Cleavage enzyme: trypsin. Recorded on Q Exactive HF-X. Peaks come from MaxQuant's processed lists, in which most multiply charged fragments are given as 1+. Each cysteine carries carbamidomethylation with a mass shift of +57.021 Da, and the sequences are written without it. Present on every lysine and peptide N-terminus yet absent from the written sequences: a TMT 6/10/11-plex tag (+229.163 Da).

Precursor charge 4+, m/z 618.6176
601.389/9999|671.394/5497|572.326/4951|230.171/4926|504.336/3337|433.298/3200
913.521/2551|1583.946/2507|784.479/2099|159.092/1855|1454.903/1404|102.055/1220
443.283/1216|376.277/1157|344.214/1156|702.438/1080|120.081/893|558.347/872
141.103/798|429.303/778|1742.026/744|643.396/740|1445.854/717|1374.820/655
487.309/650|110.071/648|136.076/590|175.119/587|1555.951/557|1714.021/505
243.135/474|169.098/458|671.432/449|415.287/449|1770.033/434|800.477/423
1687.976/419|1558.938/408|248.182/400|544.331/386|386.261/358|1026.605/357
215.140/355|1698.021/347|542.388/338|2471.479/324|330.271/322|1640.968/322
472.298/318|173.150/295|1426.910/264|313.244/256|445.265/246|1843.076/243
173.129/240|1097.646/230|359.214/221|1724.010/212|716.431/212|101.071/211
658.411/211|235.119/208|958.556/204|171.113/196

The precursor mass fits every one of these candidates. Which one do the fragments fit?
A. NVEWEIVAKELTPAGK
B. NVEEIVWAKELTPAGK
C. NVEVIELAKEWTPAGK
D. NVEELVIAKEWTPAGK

Selected: C, NVEVIELAKEWTPAGK. Totals of matched b and y ions: 10 for A, 11 for B, 20 for C and 17 for D.

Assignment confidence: high, 99%
What each peak is: 102.055 immonium E; 141.103 int PA-CO; 159.092 immonium W; 169.098 int PA; 215.140 int IE-CO; 230.171 tag ion; 243.135 int IE; 344.214 b1; 376.277 y1; 415.287 a2; 429.303 int AK; 433.298 y2; 443.283 b2; 487.309 y3-NH3; 504.336 y3; 542.388 int LAK; 544.331 a3; 558.347 int AKE; 572.326 b3; 601.389 y4; 643.396 a4; 671.394 b4; 671.432 int ELAK; 702.438 y5; 784.479 b5; 913.521 b6; 1026.605 b7; 1097.646 b8; 1374.820 y8; 1426.910 a9; 1445.854 y9; 1454.903 b9; 1555.951 a10; 1558.938 y10; 1583.946 b10; 1687.976 y11; 1742.026 a11; 1770.033 b11